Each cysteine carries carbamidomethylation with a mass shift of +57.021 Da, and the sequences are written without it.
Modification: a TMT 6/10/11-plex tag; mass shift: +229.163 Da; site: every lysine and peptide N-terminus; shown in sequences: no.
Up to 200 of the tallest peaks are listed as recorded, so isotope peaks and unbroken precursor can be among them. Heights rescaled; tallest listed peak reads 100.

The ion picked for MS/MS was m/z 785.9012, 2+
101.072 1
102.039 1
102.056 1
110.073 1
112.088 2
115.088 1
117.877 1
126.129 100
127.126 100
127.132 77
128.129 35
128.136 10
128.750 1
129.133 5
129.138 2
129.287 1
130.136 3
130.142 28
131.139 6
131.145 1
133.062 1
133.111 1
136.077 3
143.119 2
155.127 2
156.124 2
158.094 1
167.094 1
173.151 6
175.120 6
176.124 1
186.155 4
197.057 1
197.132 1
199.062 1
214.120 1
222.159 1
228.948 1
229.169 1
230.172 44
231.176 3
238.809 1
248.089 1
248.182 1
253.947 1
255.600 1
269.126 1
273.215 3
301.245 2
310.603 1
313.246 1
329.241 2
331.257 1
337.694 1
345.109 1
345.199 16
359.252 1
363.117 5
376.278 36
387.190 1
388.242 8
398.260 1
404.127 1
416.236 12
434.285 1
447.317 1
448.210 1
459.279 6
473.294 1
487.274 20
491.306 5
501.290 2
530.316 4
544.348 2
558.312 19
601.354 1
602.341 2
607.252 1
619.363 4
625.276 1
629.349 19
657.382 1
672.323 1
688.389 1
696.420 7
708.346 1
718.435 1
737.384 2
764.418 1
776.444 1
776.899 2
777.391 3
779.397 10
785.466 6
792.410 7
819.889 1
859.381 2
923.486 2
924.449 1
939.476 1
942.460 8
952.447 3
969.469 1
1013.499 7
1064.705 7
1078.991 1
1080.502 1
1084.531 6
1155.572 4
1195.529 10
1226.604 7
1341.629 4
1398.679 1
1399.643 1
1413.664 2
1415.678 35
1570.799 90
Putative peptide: DAAAAYCQDK
P(correct): 0.99
Modifications: only the fixed ones
Molecular formula: C61[13C]8H109N15[15N]2O22S
Precursor mass error: +1.0 ppm
Matched intensity: 82%
Bond coverage: 9 of 9
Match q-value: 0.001
Protein: glutaryl-CoA dehydrogenase (ETF) (gcdH, Q0K7X5)
Protein positions: 28-37
Measured neutral mass: 1569.788 Da
Ion assignments: 126.13 reporter | 127.13 reporter | 1570.80 parent | 127.13 reporter | 230.17 tag ion | 376.28 y(1) | 128.13 reporter | 130.14 reporter | 487.27 b(3) | 558.31 b(4) | 629.35 b(5) | 345.20 b(1) | 416.24 b(2) | 779.40 y(4) | 128.14 reporter | 1195.53 b(9) | 388.24 a(2) | 942.46 y(5) | 792.41 b(6) | 1226.60 y(9) | 1013.50 y(6) | 131.14 reporter | 1084.53 y(7) | 459.28 a(3) | 491.31 y(2) | 129.13 reporter | 530.32 a(4) | 619.36 y(3) | 1155.57 y(8) | 952.45 b(7) | 136.08 Y immonium | 231.18 tag ion isotope | 130.14 reporter | 777.39 parent-NH3++ | 129.14 reporter | 776.90 parent-H2O++ | 602.34 y(3)-NH3 | 764.42 a(6) | 924.45 y(5)-H2O | 601.35 y(3)-H2O | 1080.50 b(8) | 131.15 reporter | 101.07 Q immonium | 404.13 internal CQD | 214.12 internal AAA | 359.25 y(1)-NH3 | 473.29 y(2)-H2O

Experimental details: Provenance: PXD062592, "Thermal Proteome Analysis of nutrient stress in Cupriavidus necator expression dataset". Sample organism: Cupriavidus necator H16. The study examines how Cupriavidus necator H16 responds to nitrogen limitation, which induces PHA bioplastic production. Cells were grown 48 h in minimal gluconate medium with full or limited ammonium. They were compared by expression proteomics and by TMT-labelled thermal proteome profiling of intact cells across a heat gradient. Sample details: strain: H16; material: cells. Peptides were produced with trypsin as the protease. The instrument was Q Exactive. Fragments with a clear isotope pattern were recalculated as singly charged ions.